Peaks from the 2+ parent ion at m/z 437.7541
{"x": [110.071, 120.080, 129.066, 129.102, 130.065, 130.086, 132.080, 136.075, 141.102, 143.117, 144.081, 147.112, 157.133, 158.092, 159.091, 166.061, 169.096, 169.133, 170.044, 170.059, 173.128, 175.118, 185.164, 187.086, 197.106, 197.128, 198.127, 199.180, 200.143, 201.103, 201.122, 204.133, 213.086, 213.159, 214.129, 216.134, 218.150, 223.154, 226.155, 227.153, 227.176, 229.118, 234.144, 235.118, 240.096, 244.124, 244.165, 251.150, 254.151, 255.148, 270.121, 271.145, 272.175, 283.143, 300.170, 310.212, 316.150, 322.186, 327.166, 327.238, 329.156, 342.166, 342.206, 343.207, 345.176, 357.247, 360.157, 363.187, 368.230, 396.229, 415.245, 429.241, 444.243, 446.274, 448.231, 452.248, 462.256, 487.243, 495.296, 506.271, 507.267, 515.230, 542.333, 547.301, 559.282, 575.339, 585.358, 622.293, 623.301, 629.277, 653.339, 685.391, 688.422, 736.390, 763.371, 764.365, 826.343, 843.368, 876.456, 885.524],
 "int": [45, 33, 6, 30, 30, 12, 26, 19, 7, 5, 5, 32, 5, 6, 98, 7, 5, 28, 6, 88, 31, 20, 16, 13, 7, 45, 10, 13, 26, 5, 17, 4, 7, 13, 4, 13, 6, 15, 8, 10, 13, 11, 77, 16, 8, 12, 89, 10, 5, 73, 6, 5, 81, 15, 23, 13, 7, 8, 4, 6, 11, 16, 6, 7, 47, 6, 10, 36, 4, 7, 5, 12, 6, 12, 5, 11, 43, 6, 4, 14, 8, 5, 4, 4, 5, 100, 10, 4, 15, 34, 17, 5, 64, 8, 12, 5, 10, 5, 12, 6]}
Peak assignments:
147.112,y1
234.144,y2
363.187,y3
462.256,y4
575.339,y5
688.422,y6
300.170,b2
129.102,y1-H2O
130.086,y1-NH3
216.134,y2-H2O
345.176,y3-H2O
444.243,y4-H2O
272.175,a2
429.241,prec-NH3^2
316.150,VES internal
159.091,imm W
Assignment: WLLVESK
Confidence in the match: high
Alternative assignments: none close
Chemical formula: C42H67N9O11; Calculated mass: 873.4960 Da; Precursor mass error: -2.7 ppm; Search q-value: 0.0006; From protein: von Willebrand factor A domain-containing protein 8 (VWA8, A3KMH1); Protein's organism: Homo sapiens; Order not fixed by the main ion series: none

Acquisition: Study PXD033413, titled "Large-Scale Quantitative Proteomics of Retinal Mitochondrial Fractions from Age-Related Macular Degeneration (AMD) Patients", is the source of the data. The sample was taken from Homo sapiens. Digest: trypsin. Source instrument: Orbitrap Fusion Lumos.